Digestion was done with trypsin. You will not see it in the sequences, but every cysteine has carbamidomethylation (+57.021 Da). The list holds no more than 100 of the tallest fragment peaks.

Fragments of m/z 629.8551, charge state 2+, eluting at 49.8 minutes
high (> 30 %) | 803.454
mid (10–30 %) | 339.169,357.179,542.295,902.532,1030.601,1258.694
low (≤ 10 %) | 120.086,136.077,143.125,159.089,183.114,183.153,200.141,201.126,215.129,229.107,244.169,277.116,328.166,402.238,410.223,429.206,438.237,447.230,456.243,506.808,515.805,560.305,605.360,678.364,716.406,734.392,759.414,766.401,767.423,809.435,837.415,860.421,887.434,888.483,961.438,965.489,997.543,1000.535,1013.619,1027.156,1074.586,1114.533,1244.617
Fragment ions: 244.169 y2 +PK, 605.360 y5 +FTI, 803.454 y7 +PT, 402.238 y7++, 902.532 y8 +V, 1030.601 y9 +Q, 515.805 y9++, 357.179 b3 +EVQ, 456.243 b4 +V, 339.169 b3-H2O, 438.237 b4-H2O, 997.543 b9-H2O, 201.126 a2
Shortlist:
- EVQVPTFTIPK 99%
Mods: none; Molecular formula: C59H95N13O17; Monoisotopic mass: 1257.6969 Da; Precursor mass error: -1.0 ppm; Intensity explained: 60%; Cleavages seen: 5 of 10; Order not fixed by the main ion series: E1-V2, P5-T6, F7-I9, P10-K11